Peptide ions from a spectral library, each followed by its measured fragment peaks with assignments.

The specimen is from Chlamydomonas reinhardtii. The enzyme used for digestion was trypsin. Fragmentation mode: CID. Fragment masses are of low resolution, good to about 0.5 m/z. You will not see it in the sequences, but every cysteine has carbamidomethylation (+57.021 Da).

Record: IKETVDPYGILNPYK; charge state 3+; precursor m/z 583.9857
374.76	91	?
402.94	101	y7^2
407.60	206	?
433.55	66	?
434.56	98	?
451.40	64	?
452.50	102	?
458.53	80	?
460.25	819	?
465.26	110	?
474.25	236	?
502.57	105	b9^2
521.54	513	y4
522.60	126	y4 13C
533.25	999	y9^2
537.43	67	?
539.40	76	?
545.14	305	?
546.43	121	?
547.40	65	?
548.49	94	?
549.94	135	b10-18^2
550.63	114	?
555.36	141	?
556.49	107	?
558.86	209	b10^2
559.55	154	?
565.37	345	?
566.40	421	?
567.44	140	?
571.45	203	b5
572.46	97	b5 13C
574.53	83	?
575.52	74	?
590.45	70	y10^2
601.63	84	?
606.62	106	b11-18^2
615.68	248	b11^2
631.69	69	?
634.46	770	y5
635.42	248	y5 13C
659.40	74	?
663.64	84	b12-18^2
668.42	73	b6-18
672.65	171	b12^2
677.17	115	?
686.46	368	b6
687.45	126	b6 13C
733.63	81	?
747.50	175	y6
748.50	62	y6 13C
755.52	64	?
783.43	89	b7
802.67	102	b14^2
804.48	886	y7
805.43	385	y7 13C
806.47	73	?
818.60	86	?
946.49	133	b8
947.49	71	b8 13C
967.51	60	y8
1003.51	144	b9
1004.52	65	b9 13C
1116.58	67	b10
Confidence in the match: high

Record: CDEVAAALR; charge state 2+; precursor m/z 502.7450
175.13	101	y1
221.22	84	?
249.24	133	?
276.10	211	b2
277.19	144	?
281.05	738	?
288.21	131	y2
341.09	102	?
359.28	209	y3
385.32	183	?
389.22	74	?
401.26	112	?
402.42	82	?
405.14	429	b3
415.07	311	?
429.32	75	?
430.30	350	y4
431.28	123	y4 13C
434.25	122	?
435.26	91	?
436.46	163	?
452.52	78	?
453.37	102	?
458.18	174	?
459.13	97	?
466.39	134	?
467.26	85	?
468.22	73	?
470.18	218	?
470.81	257	?
474.22	604	?
475.24	239	?
476.22	180	?
477.35	71	?
480.19	82	?
481.13	105	?
484.22	498	?
485.14	518	?
486.14	215	?
487.17	158	?
489.38	90	?
490.52	84	?
491.55	92	?
493.52	999	p-18^2
494.27	343	?
509.20	187	?
528.27	113	?
529.24	115	?
547.27	73	a5
575.15	123	b5
599.27	106	?
600.34	377	y6
601.35	131	y6 13C
619.27	173	?
620.28	131	?
628.26	166	b6-18
634.30	97	?
646.18	98	b6
679.39	78	?
720.52	79	?
727.39	318	?
728.41	119	?
729.45	455	y7
730.38	173	y7 13C
Confidence in the match: high

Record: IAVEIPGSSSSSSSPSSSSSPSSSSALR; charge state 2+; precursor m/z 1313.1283
526.36	45	b5
705.43	57	?
721.31	50	?
722.43	47	?
804.38	151	y8
805.37	111	?
891.47	47	y9
892.48	54	?
961.01	44	?
978.54	67	y10
979.43	59	?
1032.80	54	?
1041.82	97	?
1050.82	999	y23^2
1051.63	400	?
1065.62	55	y11
1066.66	48	?
1107.30	209	y24^2
1108.12	191	?
1154.17	46	?
1171.96	42	?
1172.80	50	?
1202.61	76	b13
1221.62	94	?
1251.83	59	?
1260.65	53	?
1265.77	116	?
1268.81	69	?
1269.70	491	?
1270.65	108	?
1271.66	114	b14-18
1272.72	57	b14-18 13C
1275.33	46	?
1277.68	79	?
1278.70	69	?
1285.73	71	?
1286.91	62	?
1289.78	107	b14
1290.58	100	b14 13C
1294.26	96	?
1295.75	479	?
1296.67	194	?
1336.66	302	y14
1337.65	335	?
1338.80	113	?
1374.66	60	?
1423.75	102	y15
1424.69	136	?
1425.73	63	?
1510.73	61	y16
1511.75	90	?
1597.80	59	y17
1598.81	72	y17 13C
1648.88	59	?
1684.77	56	y18
1735.81	43	?
1771.86	64	y19
1821.97	51	b20
1822.89	103	?
1823.84	52	?
1858.94	58	y20
1859.83	100	?
1860.89	58	?
1946.94	59	?
Confidence in the match: high